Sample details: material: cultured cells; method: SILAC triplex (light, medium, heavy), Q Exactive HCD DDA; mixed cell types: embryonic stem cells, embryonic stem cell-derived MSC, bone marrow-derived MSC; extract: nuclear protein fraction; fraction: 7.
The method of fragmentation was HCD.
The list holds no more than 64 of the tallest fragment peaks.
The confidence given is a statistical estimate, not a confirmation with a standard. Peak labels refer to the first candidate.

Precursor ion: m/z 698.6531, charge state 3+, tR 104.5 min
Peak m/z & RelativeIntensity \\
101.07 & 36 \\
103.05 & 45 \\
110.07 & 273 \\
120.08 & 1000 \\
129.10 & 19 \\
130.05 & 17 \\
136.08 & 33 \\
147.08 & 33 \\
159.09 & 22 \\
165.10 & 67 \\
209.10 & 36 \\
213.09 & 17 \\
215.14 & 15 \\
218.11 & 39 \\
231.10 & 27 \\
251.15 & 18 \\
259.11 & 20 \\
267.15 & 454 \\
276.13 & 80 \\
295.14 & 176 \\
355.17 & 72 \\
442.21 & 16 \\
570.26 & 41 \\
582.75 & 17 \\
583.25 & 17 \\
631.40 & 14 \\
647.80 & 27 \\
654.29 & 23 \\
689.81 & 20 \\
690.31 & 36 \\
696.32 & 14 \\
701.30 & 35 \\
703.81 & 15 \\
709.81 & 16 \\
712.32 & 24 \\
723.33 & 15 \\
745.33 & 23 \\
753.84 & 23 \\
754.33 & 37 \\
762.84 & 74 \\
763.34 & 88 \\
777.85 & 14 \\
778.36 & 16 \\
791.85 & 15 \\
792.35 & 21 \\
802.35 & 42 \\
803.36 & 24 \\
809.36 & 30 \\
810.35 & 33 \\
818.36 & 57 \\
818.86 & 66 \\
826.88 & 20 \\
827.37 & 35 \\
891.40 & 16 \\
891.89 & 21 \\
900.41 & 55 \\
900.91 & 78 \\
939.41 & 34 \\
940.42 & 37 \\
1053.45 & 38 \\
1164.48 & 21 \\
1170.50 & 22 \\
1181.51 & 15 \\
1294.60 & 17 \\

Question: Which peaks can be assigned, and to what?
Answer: 101.07 Imm-Q, 110.07 Imm-H, 120.08 Imm-F, 130.05 y(1)-17, 147.08 y(1), 209.10 int HA, 213.09 int TE-18, 218.11 y(2), 231.10 int TE, 267.15 a(2), 276.13 int FQ, 295.14 b(2), 355.17 y(3), 442.21 b(3), 582.75 y(10)-17^2+, 583.25 y(10)-17^2+ isotope, 647.80 y(11)^2+, 654.29 b(5)-17, 701.30 y(6), 703.81 y(12)-17^2+, 712.32 y(12)^2+, 754.33 b(12)-17^2+, 762.84 b(12)^2+, 763.34 b(12)^2+ isotope, 802.35 y(7), 818.36 y(14)-17^2+, 818.86 y(14)-17^2+ isotope, 826.88 y(14)^2+, 891.40 y(15)-18^2+, 891.89 y(15)-17^2+, 900.41 y(15)^2+, 900.91 y(15)^2+ isotope, 939.41 y(8), 940.42 y(8) isotope, 1053.45 y(9), 1164.48 y(10)-17, 1181.51 y(10), 1294.60 y(11)

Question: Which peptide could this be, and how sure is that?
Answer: FFFQTELQNHTMSQHAQ
P(correct): 99%
Could also be: none

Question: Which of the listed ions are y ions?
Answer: y1, y2, y3, y6, y7, y8, y9, y10, y11, y12, y14 and y15.

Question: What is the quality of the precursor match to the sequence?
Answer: Against the calculated m/z of 698.6548, the error is -2.4 ppm.

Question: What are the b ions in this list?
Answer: b2, b3 and b12.

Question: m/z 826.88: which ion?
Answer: Peak at m/z 826.88, assigned y(14)^2+: the last 14 residues (QTELQNHTMSQHAQ), charge 2+.